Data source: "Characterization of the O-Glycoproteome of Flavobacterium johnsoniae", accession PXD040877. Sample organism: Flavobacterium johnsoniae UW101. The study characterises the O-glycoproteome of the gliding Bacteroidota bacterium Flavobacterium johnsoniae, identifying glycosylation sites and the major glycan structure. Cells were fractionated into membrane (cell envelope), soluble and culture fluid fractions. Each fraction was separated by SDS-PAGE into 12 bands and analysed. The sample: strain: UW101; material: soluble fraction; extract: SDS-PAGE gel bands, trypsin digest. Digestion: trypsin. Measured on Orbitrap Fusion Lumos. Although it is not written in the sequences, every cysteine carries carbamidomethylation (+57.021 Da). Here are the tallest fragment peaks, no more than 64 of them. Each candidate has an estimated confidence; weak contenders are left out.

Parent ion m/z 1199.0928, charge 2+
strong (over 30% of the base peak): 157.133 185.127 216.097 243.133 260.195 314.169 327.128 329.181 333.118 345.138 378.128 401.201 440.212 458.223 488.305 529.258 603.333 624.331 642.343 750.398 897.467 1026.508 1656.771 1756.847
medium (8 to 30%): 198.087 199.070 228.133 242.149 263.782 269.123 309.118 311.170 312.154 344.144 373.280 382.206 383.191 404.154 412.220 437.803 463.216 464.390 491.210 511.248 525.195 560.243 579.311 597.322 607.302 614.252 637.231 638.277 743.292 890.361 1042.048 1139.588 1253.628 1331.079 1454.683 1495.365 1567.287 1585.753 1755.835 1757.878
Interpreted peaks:
y2 +IK 260.195
y3 +L 373.280
y4 +D 488.305
y5 +D 603.333
y6 +F 750.398
y7 +F 897.467
y8 +E 1026.508
y9 +L 1139.588
y10 +N 1253.628
y12 +NW[+31.9898] 1585.753
y13 +A 1656.771
y14 +V 1755.835
b2 +AL 185.127
b3 +E 314.169
b4 +S 401.201
b5 +Q 529.258
b6 +L 642.343
y11-NH3 1454.683
b4-H2O 383.191
b5-H2O 511.248
b6-H2O 624.331
a2 157.133
internal SQ-H2O 198.087
internal SQ 216.097
internal NL 228.133
internal QL 242.149
internal LE 243.133
internal SQL-H2O 311.170
internal ESQ-H2O 327.128
internal SQL 329.181
internal NW[+31.9898] 333.118
internal DDL 344.144
internal ESQ 345.138
internal FDD 378.128
internal ANW[+31.9898] 404.154
internal LESQ 458.223
internal FDDL 491.210
internal FFDD 525.195
internal NW[+31.9898]NL 560.243
y14 M+1 1756.847
Peptide matches:
1) ALESQLVANW[+31.9898]NLEFFDDLIK - strong, 90%
Monoisotopic mass: 2396.1900 Da
Bond coverage: 16 of 19
Source protein: Nickel-dependent hydrogenase, large subunit (Fjoh_3907, A5FD05)